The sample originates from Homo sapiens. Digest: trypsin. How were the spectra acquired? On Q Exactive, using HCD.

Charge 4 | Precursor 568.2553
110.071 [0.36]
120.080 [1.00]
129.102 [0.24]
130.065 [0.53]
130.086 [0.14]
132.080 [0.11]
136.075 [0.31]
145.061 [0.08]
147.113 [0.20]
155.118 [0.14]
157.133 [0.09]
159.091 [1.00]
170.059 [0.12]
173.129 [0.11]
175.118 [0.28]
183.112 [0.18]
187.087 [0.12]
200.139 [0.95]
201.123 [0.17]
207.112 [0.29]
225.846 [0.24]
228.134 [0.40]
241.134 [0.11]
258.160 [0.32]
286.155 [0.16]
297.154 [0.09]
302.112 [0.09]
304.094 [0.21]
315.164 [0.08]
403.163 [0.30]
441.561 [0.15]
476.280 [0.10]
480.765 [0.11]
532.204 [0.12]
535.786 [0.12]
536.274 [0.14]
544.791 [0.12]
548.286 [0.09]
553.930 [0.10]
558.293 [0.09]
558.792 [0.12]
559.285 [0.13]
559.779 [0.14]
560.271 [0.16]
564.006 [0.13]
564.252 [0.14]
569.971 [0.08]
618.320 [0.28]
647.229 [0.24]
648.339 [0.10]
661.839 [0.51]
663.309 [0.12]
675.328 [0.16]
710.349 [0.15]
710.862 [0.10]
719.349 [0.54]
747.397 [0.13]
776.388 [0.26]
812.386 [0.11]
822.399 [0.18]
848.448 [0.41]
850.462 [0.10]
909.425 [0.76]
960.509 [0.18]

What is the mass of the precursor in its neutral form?
(m/z − 1.00728) × 4 = 2268.992 Da.

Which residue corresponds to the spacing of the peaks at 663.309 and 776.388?
With a residue mass of 113.084, leucine or isoleucine (L/I) matches the gap of 113.079.

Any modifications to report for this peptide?
Reportable modification: yes; deamidation on N1.

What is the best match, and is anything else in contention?
* N[Deamidated]GMVEDWDSFQAILDHTYK 0.95

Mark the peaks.
y1 (147.113), y4 (548.286), y5 (663.309), y6 (776.388), y8 (960.509), y8++ (480.765), y9++ (544.791), y10++ (618.320), y11++ (661.839), y11+++ (441.561), y12++ (719.349), y13++ (812.386), b3 (304.094), b4 (403.163), b5 (532.204), b6 (647.229), y1-H2O (129.102), y1-NH3 (130.086), y9-H2O++ (535.786), y9-NH3++ (536.274), y12-H2O++ (710.349), a2 (145.061), precursor-NH3++++ (564.006), internal DW (302.112), immonium H (110.071), immonium F (120.080), immonium Y (136.075), immonium W (159.091), precursor-NH3++++ iso1 (564.252)